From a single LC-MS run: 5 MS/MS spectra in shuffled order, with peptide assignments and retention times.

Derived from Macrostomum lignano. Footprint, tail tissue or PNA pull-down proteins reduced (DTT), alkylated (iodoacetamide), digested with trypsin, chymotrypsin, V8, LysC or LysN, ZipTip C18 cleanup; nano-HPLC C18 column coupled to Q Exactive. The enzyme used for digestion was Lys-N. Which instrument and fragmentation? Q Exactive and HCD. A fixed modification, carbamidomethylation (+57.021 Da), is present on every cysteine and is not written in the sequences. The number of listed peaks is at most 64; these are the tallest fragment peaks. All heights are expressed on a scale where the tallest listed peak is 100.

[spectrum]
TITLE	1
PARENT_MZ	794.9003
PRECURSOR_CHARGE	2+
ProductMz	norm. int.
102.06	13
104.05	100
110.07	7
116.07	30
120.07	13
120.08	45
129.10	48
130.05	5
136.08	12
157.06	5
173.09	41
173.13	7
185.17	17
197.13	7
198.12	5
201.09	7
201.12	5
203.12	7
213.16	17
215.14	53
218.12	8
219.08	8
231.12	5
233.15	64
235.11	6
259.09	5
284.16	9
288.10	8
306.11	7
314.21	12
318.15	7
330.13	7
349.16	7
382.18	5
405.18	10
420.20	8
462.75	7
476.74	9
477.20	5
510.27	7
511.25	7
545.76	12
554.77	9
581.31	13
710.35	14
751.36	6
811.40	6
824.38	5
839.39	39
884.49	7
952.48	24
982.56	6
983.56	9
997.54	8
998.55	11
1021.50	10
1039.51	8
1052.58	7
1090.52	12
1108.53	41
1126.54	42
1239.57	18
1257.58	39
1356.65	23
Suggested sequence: KSFFAEEISSMVLT, 0.99
Matched peaks: y1 +T 120.07, y2 +L 233.15, b4 510.27, b5 +A 581.31, b6 +E 710.35, b7 +E 839.39, b7 2+ 420.20, b8 +I 952.48, b8 2+ 476.74, b9 +S 1039.51, b10 +S 1126.54, b11 +M 1257.58, b12 +V 1356.65, y1-H2O 102.06, y2-H2O 215.14, y3-H2O 314.21, b2-H2O 198.12, b9-H2O 1021.50, b9-H2O 2+ 511.25, b10-H2O 1108.53, b10-H2O 2+ 554.77, b11-H2O 1239.57, a7 811.40, int(AE-CO) 173.09, int(IS-CO) 173.13, int(VL-CO) 185.17, int(AE) 201.09, int(IS) 201.12, int(MV-CO) 203.12, int(VL) 213.16, int(SM) 219.08, int(MV) 231.12, int(SF) 235.11, int(EE) 259.09, int(SSM-H2O) 288.10, int(SSM) 306.11, int(SMV) 318.15, int(AEE) 330.13, int(SFF) 382.18, int(SSMV) 405.18, int(FAEE) 477.20, immonium M 104.05, immonium F 120.08
tR = 57.3 min

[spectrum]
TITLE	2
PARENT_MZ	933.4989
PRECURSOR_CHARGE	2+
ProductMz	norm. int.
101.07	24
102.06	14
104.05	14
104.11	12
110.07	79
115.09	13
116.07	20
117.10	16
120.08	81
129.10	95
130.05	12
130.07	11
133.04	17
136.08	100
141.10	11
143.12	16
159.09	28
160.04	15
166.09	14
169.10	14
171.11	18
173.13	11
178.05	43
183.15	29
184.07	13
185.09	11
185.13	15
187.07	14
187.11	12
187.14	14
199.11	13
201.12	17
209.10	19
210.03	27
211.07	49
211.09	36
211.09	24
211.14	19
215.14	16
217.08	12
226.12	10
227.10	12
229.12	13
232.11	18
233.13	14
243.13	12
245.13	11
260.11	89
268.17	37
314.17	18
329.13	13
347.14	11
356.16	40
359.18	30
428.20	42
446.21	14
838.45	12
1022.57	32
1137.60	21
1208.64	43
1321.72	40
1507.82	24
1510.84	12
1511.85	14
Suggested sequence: VCVSVLADALNRIVHAE, 0.99
Matched peaks: y3 +HAE 356.16, y7 838.45, y9 +AL 1022.57, y10 +D 1137.60, y11 +A 1208.64, y12 +L 1321.72, y14 +SV 1507.82, b2 +VC 260.11, b3 +V 359.18, b4 +S 446.21, b14 1510.84, y1-H2O 130.05, b4-H2O 428.20, a2 232.11, int(CVS-H2O) 329.13, int(CVS) 347.14, immonium E 102.06, immonium H 110.07, immonium C(cam) 133.04, b14 isotope 1511.85
tR = 60.5 min

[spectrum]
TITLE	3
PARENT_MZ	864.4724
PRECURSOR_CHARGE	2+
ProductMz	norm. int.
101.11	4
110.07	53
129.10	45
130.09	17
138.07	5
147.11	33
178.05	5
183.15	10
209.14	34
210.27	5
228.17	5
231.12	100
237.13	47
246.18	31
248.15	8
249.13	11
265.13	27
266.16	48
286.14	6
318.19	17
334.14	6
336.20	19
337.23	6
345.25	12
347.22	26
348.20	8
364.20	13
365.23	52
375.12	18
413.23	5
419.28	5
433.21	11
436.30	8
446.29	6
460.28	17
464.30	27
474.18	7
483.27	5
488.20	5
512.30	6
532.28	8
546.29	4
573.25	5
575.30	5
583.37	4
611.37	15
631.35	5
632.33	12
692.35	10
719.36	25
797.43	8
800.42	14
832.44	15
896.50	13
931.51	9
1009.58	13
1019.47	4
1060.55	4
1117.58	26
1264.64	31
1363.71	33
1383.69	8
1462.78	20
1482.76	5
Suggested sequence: KHVVFGEVISGDDVVK, 0.99
Matched peaks: y1 +K 147.11, y2 +V 246.18, y3 +V 345.25, y4 +D 460.28, y5 +D 575.30, y6 +G 632.33, y7 +S 719.36, y8 +I 832.44, y9 +V 931.51, y10 +E 1060.55, y11 +G 1117.58, y12 +F 1264.64, y13 +V 1363.71, y14 +V 1462.78, y15 2+ +H 800.42, b2 +KH 266.16, b3 +V 365.23, b4 +V 464.30, b5 +F 611.37, b7 +GE 797.43, b8 +V 896.50, b9 +I 1009.58, b13 1383.69, b13 2+ 692.35, b14 +V 1482.76, y1-H2O 129.10, y1-NH3 130.09, y2-H2O 228.17, b2-H2O 248.15, b2-NH3 249.13, b3-H2O 347.22, b3-NH3 348.20, b4-H2O 446.29, a1 101.11, a3 337.23, a4 436.30, a5 583.37, int(HV-CO) 209.14, int(HV) 237.13, int(GEV) 286.14, int(FGE) 334.14, int(HVV) 336.20, int(SGDD) 375.12, int(VFGE) 433.21, int(HVVF) 483.27, immonium H 110.07
tR = 33.9 min

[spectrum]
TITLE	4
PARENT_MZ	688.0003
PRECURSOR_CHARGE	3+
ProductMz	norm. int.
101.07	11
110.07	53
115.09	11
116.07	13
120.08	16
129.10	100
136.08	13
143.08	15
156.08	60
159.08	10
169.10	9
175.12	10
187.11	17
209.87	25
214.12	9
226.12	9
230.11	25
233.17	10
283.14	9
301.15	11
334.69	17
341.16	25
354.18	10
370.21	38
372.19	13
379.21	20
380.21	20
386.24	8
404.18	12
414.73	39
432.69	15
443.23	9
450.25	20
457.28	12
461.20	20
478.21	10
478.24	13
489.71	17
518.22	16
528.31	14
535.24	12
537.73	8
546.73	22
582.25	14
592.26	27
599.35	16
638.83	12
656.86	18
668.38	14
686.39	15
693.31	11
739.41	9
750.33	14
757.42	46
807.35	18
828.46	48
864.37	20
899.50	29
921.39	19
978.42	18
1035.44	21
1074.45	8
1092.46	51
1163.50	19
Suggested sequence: KSVAAAASAAAAGGGGGGGTGGHGGAH, 0.99
Matched peaks: y1 +H 156.08, y4 +GGA 341.16, y5 +H 478.21, y6 +G 535.24, y7 +G 592.26, y8 +T 693.31, y9 +G 750.33, y10 +G 807.35, y10 2+ 404.18, y11 +G 864.37, y11 2+ 432.69, y12 +G 921.39, y12 2+ 461.20, y13 +G 978.42, y13 2+ 489.71, y14 +G 1035.44, y14 2+ 518.22, y15 +G 1092.46, y15 2+ 546.73, y16 +A 1163.50, y16 2+ 582.25, b4 386.24, b5 +A 457.28, b6 +A 528.31, b7 +A 599.35, b8 +S 686.39, b9 +A 757.42, b9 2+ 379.21, b10 +A 828.46, b10 2+ 414.73, b11 +A 899.50, b11 2+ 450.25, y15-H2O 1074.45, y15-H2O 2+ 537.73, b8-H2O 668.38, b8-H2O 2+ 334.69, b9-H2O 739.41, b9-H2O 2+ 370.21, int(AA-CO) 115.09, int(AA) 143.08, int(AS) 159.08, int(SV-H2O) 169.10, int(SV) 187.11, int(AAA) 214.12, int(AAS) 230.11, int(AAAS) 301.15, immonium H 110.07
tR = 19.1 min

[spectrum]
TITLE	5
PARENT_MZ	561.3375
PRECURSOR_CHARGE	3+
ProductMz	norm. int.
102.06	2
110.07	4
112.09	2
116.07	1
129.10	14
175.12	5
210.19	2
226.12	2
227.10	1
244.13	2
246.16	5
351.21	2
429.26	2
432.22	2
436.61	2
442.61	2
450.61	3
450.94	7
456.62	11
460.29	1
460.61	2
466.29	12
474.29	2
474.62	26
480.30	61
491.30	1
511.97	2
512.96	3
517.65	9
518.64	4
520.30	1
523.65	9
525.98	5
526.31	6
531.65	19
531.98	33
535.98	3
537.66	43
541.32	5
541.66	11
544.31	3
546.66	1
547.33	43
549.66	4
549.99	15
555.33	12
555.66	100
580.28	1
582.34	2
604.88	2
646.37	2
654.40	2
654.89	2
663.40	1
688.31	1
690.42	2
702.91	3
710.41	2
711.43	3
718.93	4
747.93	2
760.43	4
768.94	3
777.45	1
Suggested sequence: KDIQLARRIRGERA, 0.99
Matched peaks: y2 +RA 246.16, y4 +GE 432.22, y6 2+ +IR 351.21, y7 2+ +R 429.26, y11 2+ 663.40, y12 3+ +I 480.30, y13 2+ +D 777.45, y13 3+ 518.64, b2 +KD 244.13, b8 2+ 491.30, b11 2+ +IRG 654.40, b12 2+ +E 718.93, y11-NH3 2+ 654.89, y12-NH3 2+ 711.43, y13-NH3 2+ 768.94, b2-H2O 226.12, b2-NH3 227.10, b12-NH3 2+ 710.41, precursor-H2O 3+ 555.33, precursor-NH3 3+ 555.66, immonium E 102.06, immonium R-NH3 112.09
tR = 19.9 min